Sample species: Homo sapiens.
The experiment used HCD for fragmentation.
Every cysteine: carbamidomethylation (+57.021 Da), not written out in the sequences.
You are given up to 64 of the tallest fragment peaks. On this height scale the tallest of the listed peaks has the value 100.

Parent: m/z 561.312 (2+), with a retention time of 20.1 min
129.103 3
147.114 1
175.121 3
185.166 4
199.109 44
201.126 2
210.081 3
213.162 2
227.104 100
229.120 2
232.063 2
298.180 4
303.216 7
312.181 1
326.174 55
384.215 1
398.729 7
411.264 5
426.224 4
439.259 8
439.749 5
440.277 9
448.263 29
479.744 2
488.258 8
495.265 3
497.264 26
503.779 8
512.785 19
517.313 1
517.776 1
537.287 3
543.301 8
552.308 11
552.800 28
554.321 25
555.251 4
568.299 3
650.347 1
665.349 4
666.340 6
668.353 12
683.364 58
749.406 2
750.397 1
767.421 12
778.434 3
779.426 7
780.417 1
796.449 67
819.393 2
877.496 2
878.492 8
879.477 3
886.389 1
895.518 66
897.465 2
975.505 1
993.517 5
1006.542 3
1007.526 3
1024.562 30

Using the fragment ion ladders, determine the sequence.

The precursor ion at m/z 561.312 carries charge 2+, so its neutral mass is 1120.609 Da.

y series, C-terminal residue first, counted from water plus a proton (19.018):
y1 147.114: +128.096 = K
y2 303.216: +156.102 = R
y3 440.277: +137.061 = H
y4 554.321: +114.044 = N
y5 683.364: +129.043 = E
y6 796.449: +113.085 = L/I
y7 895.518: +99.069 = V
y8 1024.562: +129.044 = E
Delta mass, final y ion to intact peptide (MH+): 97.05 = P

The b-ion series, read from the N-terminus, with a start of 1.007 (one proton):
b2 227.104: +226.097 = tentatively E + P, order unknown
b3 326.174: +99.070 = V
b4 439.259: +113.085 = L/I
b5 568.299: +129.040 = E
b(n) 975.505: +407.206 = a gap, not read here
What remains between the final b ion and the whole peptide (MH+, less water)? 128.10 = K

The matched sequence, PEVIENHRK, has a theoretical mass of 1120.599 Da. Telling L from I takes more than these masses.

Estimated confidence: secure, 99%
What each peak is: b2 at 227.104, y6 at 796.449, y7 at 895.518, y5 at 683.364, b3 at 326.174, a2 at 199.109, y8 at 1024.562, y7++ at 448.263, prec-NH3++ at 552.800, y4 at 554.321, y8++ at 512.785, prec-H2O++ at 552.308, y3 at 440.277, b8++ at 488.258, b4 at 439.259, y8-H2O++ at 503.779, y7-NH3 at 878.492, y6-NH3 at 779.426, y6++ at 398.729, y2 at 303.216, y5-NH3 at 666.340, a4 at 411.264, y7-NH3++ at 439.749, int. VI-CO at 185.166, y5-H2O at 665.349, a3 at 298.180, y1-H2O at 129.103, b5 at 568.299, y6-H2O at 778.434, int. VI at 213.162, int. EV-CO at 201.126, int. EV at 229.120, b8-NH3++ at 479.744, y1 at 147.114, b8 at 975.505